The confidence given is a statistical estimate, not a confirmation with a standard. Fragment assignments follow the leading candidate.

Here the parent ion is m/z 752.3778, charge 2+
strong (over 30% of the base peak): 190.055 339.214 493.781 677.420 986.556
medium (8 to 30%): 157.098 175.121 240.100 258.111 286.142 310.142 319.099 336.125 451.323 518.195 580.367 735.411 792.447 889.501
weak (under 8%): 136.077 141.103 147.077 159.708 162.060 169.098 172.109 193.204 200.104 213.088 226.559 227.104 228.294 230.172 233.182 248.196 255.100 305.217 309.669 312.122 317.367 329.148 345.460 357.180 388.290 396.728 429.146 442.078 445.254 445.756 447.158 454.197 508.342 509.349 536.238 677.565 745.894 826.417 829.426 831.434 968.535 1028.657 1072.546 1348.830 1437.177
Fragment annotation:
451.323,y1
580.367,y2
677.420,y3
792.447,y4
889.501,y5
445.254,y5²⁺
986.556,y6
493.781,y6²⁺
190.055,b1
319.099,b2
447.158,b3
518.195,b4
968.535,y6-H2O
255.100,b2-CH4SO
429.146,b3-H2O
454.197,b4-CH4SO
162.060,a1
141.103,int AP-CO
169.098,int AP
172.109,int QA-CO
200.104,int QA
213.088,int PD
227.104,int PE
240.100,int EQ-H2O
258.111,int EQ
310.142,int PPD
329.148,int EQA
536.238,int PPDPE
305.217,cleaved tag
Candidate peptides:
1) (ac)-M(ox)EQAPPDPEK(tmtpro)	99%
PTMs: acetylation on the N-terminus, oxidation on M1 and a TMTpro tag on K10
Chemical formula: C58[13C]7H103N13[15N]2O23S
Precursor mass error: +10.8 ppm
Share of listed intensity explained: 70%
Cleavages seen: 9 of 9
Species: Mus musculus
Neutral mass: 1502.741 Da
Residues the ladder does not order: none

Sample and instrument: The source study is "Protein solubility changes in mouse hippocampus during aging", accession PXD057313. Species of origin: Mus musculus. Recorded for this sample: run type: fraction series; material: hippocampus; fraction: 7. Proteolysis was carried out with trypsin. Instrument and fragmentation method: Orbitrap Exploris 480, HCD.